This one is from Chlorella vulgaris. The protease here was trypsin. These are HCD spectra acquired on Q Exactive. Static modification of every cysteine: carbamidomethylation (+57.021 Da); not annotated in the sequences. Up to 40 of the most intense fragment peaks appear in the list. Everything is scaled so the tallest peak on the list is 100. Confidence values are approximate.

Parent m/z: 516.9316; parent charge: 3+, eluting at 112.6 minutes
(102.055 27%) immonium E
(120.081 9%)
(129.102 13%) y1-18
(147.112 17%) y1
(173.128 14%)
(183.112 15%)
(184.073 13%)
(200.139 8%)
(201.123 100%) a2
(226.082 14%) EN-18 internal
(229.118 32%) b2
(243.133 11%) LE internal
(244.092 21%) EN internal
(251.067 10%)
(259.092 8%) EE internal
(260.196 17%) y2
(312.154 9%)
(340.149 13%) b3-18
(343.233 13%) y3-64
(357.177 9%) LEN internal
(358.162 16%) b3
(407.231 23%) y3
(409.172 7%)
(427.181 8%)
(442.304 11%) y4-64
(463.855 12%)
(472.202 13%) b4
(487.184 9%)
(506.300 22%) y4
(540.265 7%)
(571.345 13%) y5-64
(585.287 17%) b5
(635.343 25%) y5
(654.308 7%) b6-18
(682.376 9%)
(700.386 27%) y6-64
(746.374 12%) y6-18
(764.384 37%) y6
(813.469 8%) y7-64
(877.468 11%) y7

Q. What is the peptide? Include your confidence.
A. DLENLSIEEVM(+15.99)LK (confidence 0.99)

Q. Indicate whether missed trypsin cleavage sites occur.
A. There are none.